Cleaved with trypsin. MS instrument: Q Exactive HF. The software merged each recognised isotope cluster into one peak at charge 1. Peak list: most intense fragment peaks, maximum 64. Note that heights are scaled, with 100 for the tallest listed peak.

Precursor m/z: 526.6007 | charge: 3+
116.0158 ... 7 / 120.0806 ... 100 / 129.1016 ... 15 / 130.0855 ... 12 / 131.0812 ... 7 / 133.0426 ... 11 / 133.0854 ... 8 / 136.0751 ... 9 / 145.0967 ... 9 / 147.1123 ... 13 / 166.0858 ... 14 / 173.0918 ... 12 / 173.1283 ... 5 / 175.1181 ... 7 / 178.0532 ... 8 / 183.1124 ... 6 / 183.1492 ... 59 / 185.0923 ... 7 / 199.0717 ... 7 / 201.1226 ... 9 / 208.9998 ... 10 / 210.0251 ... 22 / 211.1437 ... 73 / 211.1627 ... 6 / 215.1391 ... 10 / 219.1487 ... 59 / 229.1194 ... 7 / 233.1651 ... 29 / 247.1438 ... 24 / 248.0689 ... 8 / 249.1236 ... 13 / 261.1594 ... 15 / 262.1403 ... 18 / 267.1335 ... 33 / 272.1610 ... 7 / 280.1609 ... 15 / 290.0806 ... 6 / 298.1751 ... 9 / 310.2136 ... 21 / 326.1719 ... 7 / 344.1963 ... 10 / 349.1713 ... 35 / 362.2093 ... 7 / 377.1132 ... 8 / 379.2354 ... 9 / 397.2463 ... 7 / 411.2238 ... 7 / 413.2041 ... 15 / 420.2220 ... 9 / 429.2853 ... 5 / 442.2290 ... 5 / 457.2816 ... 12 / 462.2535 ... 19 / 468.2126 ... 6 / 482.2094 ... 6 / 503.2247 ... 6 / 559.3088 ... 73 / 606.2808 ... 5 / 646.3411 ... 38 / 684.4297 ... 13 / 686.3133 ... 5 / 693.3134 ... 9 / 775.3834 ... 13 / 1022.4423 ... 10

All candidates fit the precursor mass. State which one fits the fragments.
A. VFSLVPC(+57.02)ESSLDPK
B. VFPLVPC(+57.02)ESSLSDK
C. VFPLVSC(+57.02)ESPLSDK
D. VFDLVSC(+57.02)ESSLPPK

The answer is C.

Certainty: 99%
Fragment annotation: 120.0806 [Imm-F], 129.1016 [y(1)-H2O], 130.0855 [y(1)-NH3], 133.0426 [Imm-C(cam)], 147.1123 [y(1)], 166.0858 [y(3)-H2O++], 173.1283 [int(LS-CO)], 183.1124 [int(LS-H2O)], 183.1492 [int(PL-CO)], 185.0923 [int(SP)], 201.1226 [int(LS)], 211.1437 [int(PL)], 219.1487 [a(2)], 247.1438 [b(2)], 248.0689 [int(SC(+57.02))], 262.1403 [y(2)], 280.1609 [y(5)++], 290.0806 [int(C(+57.02)E)], 298.1751 [int(SPL)], 310.2136 [int(PLV)], 344.1963 [b(3)], 349.1713 [y(3)], 377.1132 [int(SC(+57.02)E)], 397.2463 [int(PLVS)], 413.2041 [int(PLSD)], 429.2853 [a(4)], 457.2816 [b(4)], 462.2535 [y(4)], 468.2126 [y(8)++], 559.3088 [y(5)], 646.3411 [y(6)], 686.3133 [int(PLVSC(+57.02)E)], 775.3834 [y(7)], 1022.4423 [y(9)]